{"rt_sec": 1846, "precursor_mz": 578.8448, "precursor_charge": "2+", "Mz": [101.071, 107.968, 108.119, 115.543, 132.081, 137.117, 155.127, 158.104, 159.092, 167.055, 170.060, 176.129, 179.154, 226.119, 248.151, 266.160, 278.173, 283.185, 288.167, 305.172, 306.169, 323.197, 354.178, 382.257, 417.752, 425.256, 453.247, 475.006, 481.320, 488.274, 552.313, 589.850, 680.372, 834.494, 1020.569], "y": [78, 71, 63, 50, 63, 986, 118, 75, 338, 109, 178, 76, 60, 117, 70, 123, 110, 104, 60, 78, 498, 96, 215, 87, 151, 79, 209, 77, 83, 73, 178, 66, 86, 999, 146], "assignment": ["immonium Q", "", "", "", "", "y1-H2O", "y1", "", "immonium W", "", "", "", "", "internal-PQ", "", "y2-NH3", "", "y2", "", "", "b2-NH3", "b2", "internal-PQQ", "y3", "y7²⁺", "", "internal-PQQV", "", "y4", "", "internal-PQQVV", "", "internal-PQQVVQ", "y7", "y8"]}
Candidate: K(+8)WPQQVVQK(+8)
Confidence: very high
Modified residues: a heavy SILAC label on K1 and a heavy SILAC label on K9
Chemical formula: C41[13C]12H85N11[15N]4O13
Calculated monoisotopic mass: 1155.6735 Da
Mass error: +1.3 ppm
Share of listed intensity explained: 77%
From protein: High mobility group protein HMGI-C (HMGA2, P52926)
Observed mass: 1155.675 Da
Order not fixed by the main ion series: P3-Q5

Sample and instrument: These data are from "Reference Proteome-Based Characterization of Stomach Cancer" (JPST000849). Origin (species): Homo sapiens. Cleaved with trypsin. Mass spectrometer: Q Exactive. Fragmentation method: HCD.